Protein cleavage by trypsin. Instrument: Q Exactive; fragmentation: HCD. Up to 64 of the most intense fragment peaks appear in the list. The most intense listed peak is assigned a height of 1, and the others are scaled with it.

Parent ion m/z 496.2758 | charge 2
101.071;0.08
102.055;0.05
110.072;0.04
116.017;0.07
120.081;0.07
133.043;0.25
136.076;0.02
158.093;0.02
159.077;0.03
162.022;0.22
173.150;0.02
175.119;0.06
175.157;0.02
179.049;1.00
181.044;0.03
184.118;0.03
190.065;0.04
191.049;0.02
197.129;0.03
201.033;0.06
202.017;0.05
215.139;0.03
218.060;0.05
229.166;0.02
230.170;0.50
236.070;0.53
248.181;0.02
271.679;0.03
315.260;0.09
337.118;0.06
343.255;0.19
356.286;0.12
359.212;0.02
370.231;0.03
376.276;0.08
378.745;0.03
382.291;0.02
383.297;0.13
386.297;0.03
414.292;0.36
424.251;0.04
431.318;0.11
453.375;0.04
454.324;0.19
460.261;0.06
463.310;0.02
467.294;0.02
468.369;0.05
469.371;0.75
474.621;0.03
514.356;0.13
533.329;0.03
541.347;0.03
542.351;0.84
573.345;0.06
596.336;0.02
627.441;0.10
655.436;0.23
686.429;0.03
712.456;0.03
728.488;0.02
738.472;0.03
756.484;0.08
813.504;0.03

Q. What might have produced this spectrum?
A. [TMT6plex]-LAQITGC[Carbamidomethyl]
Confidence: 0.99

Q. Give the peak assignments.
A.
101.071	imm(Q)
133.043	imm(C(cam))
159.077	int. TG
179.049	y1
197.129	int. IT-H2O
215.139	int. IT
218.060	y2-H2O
230.170	cleaved tag
236.070	y2
315.260	a1
337.118	y3
343.255	b1
386.297	a2
414.292	b2
514.356	a3
542.351	b3
627.441	a4
655.436	b4
728.488	a5
738.472	b5-H2O
756.484	b5
813.504	b6